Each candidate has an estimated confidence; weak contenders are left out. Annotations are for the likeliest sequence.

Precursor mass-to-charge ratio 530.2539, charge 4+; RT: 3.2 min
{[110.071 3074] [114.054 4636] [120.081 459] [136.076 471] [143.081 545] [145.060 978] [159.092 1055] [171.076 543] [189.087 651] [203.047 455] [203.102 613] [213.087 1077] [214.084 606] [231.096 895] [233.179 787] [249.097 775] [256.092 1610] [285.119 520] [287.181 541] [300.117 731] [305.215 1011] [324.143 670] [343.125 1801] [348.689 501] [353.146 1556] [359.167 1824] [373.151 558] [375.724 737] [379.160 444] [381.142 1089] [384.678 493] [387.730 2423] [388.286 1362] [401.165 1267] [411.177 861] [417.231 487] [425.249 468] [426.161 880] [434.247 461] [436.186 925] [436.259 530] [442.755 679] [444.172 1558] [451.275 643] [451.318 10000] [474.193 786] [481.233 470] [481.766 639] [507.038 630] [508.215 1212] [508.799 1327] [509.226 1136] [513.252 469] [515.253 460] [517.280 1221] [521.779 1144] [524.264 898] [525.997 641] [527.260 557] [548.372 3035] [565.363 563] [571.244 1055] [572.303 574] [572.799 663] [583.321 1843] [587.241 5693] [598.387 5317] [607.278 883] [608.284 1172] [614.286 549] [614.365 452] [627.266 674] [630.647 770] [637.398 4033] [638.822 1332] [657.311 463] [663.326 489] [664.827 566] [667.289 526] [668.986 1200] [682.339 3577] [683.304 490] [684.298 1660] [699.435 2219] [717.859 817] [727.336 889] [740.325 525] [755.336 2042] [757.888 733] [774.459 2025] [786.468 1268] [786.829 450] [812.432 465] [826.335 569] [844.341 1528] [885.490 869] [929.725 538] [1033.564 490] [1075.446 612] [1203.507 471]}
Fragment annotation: 451.318: y1, 637.398: y2, 774.459: y3, 387.730: y3(2+), 1033.564: y5, 517.280: y5(2+), 638.822: y7(2+), 682.339: y8(2+), 717.859: y9(2+), 630.647: y13(3+), 668.986: y14(3+), 114.054: b1, 587.241: b5, 684.298: b6, 755.336: b7, 885.490: y4-NH3, 572.799: y6-NH3(2+), 285.119: b5-H2O(2+), 727.336: a7, 525.997: p-NH3(4+), 213.087: int(DP), 324.143: int(HW), 359.167: int(DSR), 474.193: int(DSRD), 110.071: Imm-H, 159.092: Imm-W, 305.215: intact tag
Ranked matches:
- [+42.0106]-ADSRDPASDQMQHWK[+304.2071] | high
Modifications: acetylation on the N-terminus and a TMTpro tag on K15
Calculated mass: 2116.9921 Da
Cleavages seen: 10 of 14
Source protein: Catalase (CAT, P04040)
Precursor neutral mass: 2116.986 Da

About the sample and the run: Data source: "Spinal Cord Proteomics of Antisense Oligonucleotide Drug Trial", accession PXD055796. The sample was taken from Homo sapiens. The sample: run type: fraction series; material: spinal cord tissue; extract: high-pH reversed-phase peptide fraction; fraction: 43. Digestion protease: trypsin. Instrument: Orbitrap Astral, HCD.